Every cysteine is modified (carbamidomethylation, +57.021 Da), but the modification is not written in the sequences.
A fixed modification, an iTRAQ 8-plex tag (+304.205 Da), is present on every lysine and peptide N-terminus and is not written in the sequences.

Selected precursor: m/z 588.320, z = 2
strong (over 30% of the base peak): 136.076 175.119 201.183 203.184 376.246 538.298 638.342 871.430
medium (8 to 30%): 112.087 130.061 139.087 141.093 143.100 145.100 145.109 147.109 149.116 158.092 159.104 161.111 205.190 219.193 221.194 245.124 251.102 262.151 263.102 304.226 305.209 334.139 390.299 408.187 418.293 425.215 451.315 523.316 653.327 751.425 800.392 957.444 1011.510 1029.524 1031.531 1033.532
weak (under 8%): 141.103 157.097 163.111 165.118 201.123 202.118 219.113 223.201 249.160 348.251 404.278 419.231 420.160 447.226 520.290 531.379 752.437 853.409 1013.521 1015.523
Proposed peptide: AFDIYSR (confidence 99%)
Explained intensity: 47% | Cleavages seen: 6 of 6 | Protein match: ATP-dependent Clp protease proteolytic subunit (clpP, B0JL95) | Location: 45-51 | Protein's organism: Microcystis aeruginosa | Observed mass: 1174.625 Da | Order taken from the database: none
Peak labels:
538.298 → y4
175.119 → y1
638.342 → b3
136.076 → imm. Y
376.246 → b1
245.124 → y2-NH3
158.092 → y1-NH3
800.392 → y6
408.187 → y3-NH3
751.425 → b4
112.087 → imm. R-NH3
425.215 → y3
262.151 → y2
653.327 → y5
263.102 → int FD
523.316 → b2
251.102 → int YS
348.251 → a1
520.290 → y4-H2O

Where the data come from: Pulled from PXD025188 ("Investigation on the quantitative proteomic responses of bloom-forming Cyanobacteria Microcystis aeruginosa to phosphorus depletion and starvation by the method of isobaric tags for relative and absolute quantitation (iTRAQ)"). Taxonomy: Microcystis aeruginosa. Sample details: strain: FACHB-905; material: cells; medium: BG-11 with varied phosphorus; time: 7 days; mixed conditions: phosphorus 5.4 mg/L (2 replicates), 0.054 mg/L (3 replicates), 0 mg/L (3 replicates); fraction: SCX fraction 6. The enzyme used for digestion was trypsin. The instrument was Q Exactive HF, and the fragmentation method was HCD.